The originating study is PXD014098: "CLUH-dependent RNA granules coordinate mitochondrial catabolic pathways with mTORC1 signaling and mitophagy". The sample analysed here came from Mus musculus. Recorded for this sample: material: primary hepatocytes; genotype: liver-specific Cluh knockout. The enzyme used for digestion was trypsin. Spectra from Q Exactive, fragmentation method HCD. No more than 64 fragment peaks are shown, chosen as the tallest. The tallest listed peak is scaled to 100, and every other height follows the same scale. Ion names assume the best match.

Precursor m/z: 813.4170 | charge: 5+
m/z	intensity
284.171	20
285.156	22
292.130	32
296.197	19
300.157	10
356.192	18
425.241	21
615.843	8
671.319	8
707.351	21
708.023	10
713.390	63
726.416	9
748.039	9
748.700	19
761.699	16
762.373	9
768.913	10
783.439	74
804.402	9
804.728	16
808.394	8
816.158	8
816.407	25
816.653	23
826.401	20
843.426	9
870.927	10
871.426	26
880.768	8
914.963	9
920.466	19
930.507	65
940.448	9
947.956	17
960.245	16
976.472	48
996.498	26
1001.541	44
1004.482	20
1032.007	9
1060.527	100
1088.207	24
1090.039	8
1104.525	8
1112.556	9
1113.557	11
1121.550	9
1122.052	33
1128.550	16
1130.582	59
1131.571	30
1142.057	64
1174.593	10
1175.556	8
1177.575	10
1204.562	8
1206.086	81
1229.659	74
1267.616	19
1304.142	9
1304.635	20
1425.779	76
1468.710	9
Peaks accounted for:
y(2): 284.171
y(6): 726.416
y(7): 783.439
y(8): 930.507
y(9): 1001.541
y(10): 1130.582
y(11): 1229.659
y(13): 1425.779
y(13)²⁺: 713.390
b(3): 285.156
b(4): 356.192
b(20)³⁺: 708.023
b(21)²⁺: 1090.039
y(10)-NH3: 1113.557
y(14)-NH3²⁺: 768.913
b(8)-NH3: 843.426
b(17)-NH3²⁺: 940.448
internal GAY: 292.130
internal PVV: 296.197
internal VEA: 300.157
internal PVVE: 425.241
Suggested sequence: NLGAYIIDSDHLGHRAYAPGGPAYQPVVEAFGTDILHK
P(correct): 90%
Modifications: none
Elemental formula: C185H276N50O54
Calculated monoisotopic mass: 4062.0388 Da
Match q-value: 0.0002
Taxon: Mus musculus
Precursor neutral mass: 4062.049 Da
Residues the ladder does not order: N1-G3, Y5-G20, P22-Q25, P26-V27, T33-L36, H37-K38